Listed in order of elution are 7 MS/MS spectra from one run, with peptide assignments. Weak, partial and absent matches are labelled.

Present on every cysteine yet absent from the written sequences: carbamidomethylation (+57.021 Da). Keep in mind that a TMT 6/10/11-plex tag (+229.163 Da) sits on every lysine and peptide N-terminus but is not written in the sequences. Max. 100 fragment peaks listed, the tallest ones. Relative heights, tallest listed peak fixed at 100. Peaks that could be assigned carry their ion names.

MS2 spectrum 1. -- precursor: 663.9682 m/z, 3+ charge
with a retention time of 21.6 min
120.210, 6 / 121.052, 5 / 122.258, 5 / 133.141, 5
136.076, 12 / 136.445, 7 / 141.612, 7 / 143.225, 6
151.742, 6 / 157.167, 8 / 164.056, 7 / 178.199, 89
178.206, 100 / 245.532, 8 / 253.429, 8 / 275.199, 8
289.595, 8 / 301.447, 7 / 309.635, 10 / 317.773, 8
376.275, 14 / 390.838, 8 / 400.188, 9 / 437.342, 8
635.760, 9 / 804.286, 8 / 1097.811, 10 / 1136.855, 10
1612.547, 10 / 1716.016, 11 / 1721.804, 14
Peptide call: not identified

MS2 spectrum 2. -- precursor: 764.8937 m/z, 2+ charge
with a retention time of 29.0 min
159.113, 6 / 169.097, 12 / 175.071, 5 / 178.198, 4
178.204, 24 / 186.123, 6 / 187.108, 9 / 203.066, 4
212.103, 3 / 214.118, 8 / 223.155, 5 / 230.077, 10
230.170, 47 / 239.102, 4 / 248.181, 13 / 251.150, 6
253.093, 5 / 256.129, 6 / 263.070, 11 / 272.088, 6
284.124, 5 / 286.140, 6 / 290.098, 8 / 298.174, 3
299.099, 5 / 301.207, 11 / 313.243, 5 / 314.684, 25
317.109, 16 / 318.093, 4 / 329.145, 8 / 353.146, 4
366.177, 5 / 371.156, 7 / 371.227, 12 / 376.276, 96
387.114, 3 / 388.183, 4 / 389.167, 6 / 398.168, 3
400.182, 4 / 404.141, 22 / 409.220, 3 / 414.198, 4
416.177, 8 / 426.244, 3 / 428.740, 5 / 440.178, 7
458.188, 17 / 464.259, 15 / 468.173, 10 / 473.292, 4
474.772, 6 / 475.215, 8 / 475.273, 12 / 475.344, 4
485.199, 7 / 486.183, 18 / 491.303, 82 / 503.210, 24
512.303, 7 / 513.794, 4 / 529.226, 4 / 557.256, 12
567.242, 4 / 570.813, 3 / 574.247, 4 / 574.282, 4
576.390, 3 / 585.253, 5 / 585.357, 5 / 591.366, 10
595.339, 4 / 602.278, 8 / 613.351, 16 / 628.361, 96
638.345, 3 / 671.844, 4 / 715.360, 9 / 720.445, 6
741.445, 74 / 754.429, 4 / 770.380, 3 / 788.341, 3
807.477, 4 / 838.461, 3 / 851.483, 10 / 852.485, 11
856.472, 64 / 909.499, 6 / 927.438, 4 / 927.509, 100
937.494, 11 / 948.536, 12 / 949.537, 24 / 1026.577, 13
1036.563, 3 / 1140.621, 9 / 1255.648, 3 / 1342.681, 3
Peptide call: unknown

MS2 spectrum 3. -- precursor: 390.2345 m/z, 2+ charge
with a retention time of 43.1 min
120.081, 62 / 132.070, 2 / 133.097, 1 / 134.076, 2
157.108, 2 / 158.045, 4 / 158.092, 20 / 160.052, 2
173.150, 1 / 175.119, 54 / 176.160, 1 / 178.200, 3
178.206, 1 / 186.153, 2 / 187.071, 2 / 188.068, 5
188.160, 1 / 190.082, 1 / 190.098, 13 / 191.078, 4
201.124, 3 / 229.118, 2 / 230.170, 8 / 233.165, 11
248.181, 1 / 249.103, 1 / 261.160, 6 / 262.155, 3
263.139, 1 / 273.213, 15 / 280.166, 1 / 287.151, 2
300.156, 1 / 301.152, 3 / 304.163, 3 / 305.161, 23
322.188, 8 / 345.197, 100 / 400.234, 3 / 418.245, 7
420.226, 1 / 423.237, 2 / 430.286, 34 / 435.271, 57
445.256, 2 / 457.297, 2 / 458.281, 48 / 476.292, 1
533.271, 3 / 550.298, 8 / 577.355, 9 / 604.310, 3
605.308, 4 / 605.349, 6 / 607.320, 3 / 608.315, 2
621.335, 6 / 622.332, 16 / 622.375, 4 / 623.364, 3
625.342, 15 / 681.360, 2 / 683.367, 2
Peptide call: unassigned

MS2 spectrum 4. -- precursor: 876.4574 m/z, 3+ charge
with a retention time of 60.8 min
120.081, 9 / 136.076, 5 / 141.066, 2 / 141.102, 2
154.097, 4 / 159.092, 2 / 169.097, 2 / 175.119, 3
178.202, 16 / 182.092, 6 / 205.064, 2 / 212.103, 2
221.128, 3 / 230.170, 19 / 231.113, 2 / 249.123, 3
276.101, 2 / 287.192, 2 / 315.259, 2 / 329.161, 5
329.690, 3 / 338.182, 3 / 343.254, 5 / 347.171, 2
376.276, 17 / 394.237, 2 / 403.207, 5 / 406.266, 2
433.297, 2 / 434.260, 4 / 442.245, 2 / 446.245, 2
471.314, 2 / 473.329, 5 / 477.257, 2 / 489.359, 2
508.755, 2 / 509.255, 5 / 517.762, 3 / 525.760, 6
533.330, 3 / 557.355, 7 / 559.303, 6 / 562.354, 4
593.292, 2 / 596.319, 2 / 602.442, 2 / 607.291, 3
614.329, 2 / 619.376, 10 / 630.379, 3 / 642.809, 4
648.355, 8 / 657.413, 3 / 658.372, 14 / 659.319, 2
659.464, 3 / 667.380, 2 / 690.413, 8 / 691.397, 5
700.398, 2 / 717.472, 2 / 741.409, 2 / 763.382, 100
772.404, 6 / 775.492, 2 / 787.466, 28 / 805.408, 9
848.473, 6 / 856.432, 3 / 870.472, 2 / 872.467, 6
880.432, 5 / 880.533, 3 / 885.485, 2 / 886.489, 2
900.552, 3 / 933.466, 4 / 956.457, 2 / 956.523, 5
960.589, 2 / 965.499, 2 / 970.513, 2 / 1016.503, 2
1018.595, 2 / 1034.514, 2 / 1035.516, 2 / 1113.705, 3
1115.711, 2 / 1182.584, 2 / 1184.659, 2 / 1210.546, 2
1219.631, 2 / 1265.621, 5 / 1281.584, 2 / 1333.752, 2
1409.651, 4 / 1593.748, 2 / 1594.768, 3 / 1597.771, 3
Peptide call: unknown

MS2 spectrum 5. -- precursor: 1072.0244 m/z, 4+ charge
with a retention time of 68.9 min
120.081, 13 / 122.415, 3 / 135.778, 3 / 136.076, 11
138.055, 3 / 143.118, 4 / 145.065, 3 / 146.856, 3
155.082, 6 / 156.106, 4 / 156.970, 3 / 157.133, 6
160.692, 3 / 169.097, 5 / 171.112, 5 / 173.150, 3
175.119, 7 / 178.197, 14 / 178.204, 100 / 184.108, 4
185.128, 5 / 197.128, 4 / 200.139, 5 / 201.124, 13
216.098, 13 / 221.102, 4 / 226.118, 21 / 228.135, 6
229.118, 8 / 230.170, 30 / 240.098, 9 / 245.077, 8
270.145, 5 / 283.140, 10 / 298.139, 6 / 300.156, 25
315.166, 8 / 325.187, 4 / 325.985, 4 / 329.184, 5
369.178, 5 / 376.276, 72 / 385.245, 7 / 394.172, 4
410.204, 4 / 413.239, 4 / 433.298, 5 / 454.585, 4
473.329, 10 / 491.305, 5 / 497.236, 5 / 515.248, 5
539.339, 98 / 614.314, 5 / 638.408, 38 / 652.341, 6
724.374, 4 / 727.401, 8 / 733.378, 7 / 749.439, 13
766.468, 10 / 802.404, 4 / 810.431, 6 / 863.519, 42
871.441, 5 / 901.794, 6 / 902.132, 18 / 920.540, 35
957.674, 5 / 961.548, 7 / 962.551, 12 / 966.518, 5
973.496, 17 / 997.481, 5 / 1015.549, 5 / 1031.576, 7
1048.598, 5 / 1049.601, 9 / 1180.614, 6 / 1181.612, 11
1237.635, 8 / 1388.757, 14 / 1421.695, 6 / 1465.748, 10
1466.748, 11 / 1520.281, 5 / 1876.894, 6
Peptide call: no peptide assigned

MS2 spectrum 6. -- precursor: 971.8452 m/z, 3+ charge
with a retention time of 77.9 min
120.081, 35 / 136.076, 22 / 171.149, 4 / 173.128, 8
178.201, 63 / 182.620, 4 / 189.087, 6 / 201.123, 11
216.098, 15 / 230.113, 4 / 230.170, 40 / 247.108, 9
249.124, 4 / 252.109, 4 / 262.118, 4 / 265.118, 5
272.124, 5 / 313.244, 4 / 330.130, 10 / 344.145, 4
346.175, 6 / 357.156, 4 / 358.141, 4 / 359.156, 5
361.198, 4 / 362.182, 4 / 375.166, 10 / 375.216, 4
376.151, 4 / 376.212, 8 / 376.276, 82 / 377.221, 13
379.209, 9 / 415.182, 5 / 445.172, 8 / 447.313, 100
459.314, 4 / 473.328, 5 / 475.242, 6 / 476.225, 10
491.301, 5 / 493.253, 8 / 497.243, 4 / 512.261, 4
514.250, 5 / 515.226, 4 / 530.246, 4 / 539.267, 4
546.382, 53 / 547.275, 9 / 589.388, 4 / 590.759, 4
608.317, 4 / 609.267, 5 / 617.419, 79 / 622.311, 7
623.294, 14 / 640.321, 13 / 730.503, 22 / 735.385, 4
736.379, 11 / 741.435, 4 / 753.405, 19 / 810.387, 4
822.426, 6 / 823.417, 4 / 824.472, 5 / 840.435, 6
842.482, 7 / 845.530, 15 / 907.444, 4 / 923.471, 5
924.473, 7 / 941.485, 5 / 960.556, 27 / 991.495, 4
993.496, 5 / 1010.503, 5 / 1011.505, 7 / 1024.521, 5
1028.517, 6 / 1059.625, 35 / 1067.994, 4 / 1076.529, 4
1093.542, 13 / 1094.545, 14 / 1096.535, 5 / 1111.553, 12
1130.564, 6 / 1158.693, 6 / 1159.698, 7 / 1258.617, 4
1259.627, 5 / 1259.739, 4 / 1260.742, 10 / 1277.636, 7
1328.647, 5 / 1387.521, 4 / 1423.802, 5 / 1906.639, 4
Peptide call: none found

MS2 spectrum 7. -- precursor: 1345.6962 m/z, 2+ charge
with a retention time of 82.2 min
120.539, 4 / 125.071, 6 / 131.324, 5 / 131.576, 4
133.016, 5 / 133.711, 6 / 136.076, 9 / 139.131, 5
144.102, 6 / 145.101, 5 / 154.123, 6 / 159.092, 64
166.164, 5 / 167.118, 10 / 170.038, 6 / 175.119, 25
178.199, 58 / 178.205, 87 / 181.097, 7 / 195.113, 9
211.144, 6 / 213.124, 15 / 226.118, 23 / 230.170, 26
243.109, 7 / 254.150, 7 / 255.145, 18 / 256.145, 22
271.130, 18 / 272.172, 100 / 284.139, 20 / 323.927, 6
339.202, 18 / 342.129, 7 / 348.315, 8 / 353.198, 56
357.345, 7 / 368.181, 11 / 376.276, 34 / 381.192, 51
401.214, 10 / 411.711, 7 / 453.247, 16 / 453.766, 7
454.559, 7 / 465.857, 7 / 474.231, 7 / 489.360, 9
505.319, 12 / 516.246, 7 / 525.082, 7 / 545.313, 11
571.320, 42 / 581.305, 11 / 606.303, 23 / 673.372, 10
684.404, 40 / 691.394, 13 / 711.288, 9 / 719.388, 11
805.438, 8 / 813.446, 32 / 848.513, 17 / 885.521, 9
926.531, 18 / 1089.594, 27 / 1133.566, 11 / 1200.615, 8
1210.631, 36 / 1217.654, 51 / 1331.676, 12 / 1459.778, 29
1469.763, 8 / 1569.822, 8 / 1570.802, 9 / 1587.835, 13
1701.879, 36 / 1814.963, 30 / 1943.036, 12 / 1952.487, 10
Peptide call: no confident match

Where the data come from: Sampled organism(s): Mus musculus. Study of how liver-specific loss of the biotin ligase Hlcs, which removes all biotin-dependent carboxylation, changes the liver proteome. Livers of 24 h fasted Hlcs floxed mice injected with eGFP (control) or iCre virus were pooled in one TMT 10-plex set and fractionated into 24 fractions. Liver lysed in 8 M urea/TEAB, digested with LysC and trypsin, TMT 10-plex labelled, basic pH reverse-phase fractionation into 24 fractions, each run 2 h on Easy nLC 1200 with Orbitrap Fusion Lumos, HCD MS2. Conditions of this sample: run type: fraction series; material: liver; genotype: Hlcs floxed; time: 24 h fasted; tmt mix: eGFP-injected control and iCre-injected Hlcs liver knockout; fraction: 3. Proteins were proteolysed with trypsin. The measurements used Orbitrap Fusion Lumos as the mass spectrometer and HCD for fragmentation.